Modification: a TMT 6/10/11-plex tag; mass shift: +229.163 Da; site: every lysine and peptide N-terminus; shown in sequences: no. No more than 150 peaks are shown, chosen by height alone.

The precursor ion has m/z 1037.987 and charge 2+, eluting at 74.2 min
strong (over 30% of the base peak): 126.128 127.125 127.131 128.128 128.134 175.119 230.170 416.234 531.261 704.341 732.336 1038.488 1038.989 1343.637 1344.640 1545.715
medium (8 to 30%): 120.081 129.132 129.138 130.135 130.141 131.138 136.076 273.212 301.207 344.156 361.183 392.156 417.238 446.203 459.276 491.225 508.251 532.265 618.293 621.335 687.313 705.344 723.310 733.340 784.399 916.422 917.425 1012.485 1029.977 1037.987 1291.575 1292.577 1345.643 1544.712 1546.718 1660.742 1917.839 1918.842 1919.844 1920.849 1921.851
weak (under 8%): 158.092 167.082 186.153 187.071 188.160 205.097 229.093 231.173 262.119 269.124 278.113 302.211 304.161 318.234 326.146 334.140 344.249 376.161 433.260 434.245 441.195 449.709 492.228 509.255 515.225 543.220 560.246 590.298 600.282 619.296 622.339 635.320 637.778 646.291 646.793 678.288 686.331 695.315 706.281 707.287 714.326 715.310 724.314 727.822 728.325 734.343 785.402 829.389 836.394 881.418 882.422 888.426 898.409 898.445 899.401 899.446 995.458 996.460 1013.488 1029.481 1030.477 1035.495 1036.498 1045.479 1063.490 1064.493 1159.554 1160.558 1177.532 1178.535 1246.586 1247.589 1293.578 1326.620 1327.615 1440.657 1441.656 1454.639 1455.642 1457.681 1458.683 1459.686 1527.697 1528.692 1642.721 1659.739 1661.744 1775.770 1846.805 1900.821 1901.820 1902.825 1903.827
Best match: ADDSNPSFNNYIFGER
Estimated confidence: 0.99
Molecular formula: C88[13C]4H132N23[15N]O31
Calculated mass: 2073.9595 Da
Explained intensity: 82%
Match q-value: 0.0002
Neutral mass: 2073.959 Da
Order not shown by the fragments: none
Assignments: [(531.261, "b3+"), (732.336, "b5+"), (230.170, "intact tag"), (416.234, "b2+"), (1344.640, "y11+ isotope"), (128.134, "reporter ion"), (127.131, "reporter ion"), (1545.715, "y13+ isotope"), (128.128, "reporter ion"), (127.125, "reporter ion"), (126.128, "reporter ion"), (175.119, "y1+"), (1343.637, "y11+"), (704.341, "a5+"), (733.340, "b5+ isotope"), (129.132, "reporter ion"), (129.138, "reporter ion"), (131.138, "reporter ion"), (618.293, "b4+"), (130.135, "reporter ion"), (532.265, "b3+ isotope"), (130.141, "reporter ion"), (1544.712, "y13+"), (301.207, "b1+"), (1037.987, "prec++"), (508.251, "y4+"), (273.212, "a1+"), (916.422, "b7+"), (1029.977, "prec-NH3++ isotope"), (1660.742, "y14+ isotope"), (491.225, "y4-NH3+"), (1546.718, "y13+ 2nd isotope"), (1345.643, "y11+ 2nd isotope"), (361.183, "y3+"), (621.335, "y5+"), (705.344, "a5+ isotope"), (1291.575, "b10+"), (344.156, "y3-NH3+"), (120.081, "imm F"), (1012.485, "y8+"), (723.310, "int PSFNNY"), (1292.577, "b10+ isotope"), (784.399, "y6+"), (446.203, "int NPSF"), (136.076, "imm Y"), (392.156, "int NNY"), (417.238, "b2+ isotope"), (917.425, "b7+ isotope"), (1029.481, "prec-NH3++"), (1659.739, "y14+"), (560.246, "int PSFNN"), (1063.490, "b8+"), (1030.477, "prec-NH3++ 2nd isotope"), (1177.532, "b9+"), (1159.554, "y9+"), (1247.589, "y10+ isotope"), (714.326, "b5-H2O+"), (1458.683, "y12+ isotope"), (881.418, "y7-NH3+"), (1013.488, "y8+ isotope"), (1160.558, "y9+ isotope"), (1661.744, "y14+ 2nd isotope"), (229.093, "int NN"), (158.092, "y1-NH3+"), (898.409, "b7-H2O+"), (1064.493, "b8+ isotope"), (785.402, "y6+ isotope"), (590.298, "a4+"), (619.296, "b4+ isotope"), (1178.535, "b9+ isotope"), (829.389, "b6+"), (1246.586, "y10+"), (1326.620, "y11-NH3+"), (509.255, "y4+ isotope"), (995.458, "y8-NH3+"), (1441.656, "y12-NH3+ isotope"), (1035.495, "a8+"), (898.445, "y7+"), (1327.615, "y11-NH3+ isotope"), (231.173, "intact tag isotope"), (888.426, "a7+"), (1457.681, "y12+"), (1455.642, "b11+ isotope"), (1527.697, "y13-NH3+"), (622.339, "y5+ isotope"), (996.460, "y8-NH3+ isotope"), (724.314, "int PSFNNY isotope"), (492.228, "y4-NH3+ isotope"), (1454.639, "b11+"), (1440.657, "y12-NH3+"), (1036.498, "a8+ isotope"), (882.422, "y7-NH3+ isotope"), (1528.692, "y13-NH3+ isotope"), (899.446, "y7+ isotope"), (734.343, "b5+ 2nd isotope"), (334.140, "int FGE"), (715.310, "b5-NH3+"), (376.161, "int FNN"), (262.119, "int FN"), (1045.479, "b8-H2O+"), (1642.721, "y14-NH3+"), (187.071, "int GE"), (1459.686, "y12+ 2nd isotope"), (304.161, "y2+"), (278.113, "int NY"), (600.282, "b4-H2O+"), (205.097, "int FG"), (1293.578, "b10+ 2nd isotope"), (899.401, "b7-NH3+"), (302.211, "b1+ isotope")]

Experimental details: Species sampled: Drosophila melanogaster. Digestion enzyme: trypsin. Run on Orbitrap Fusion, fragmented with HCD.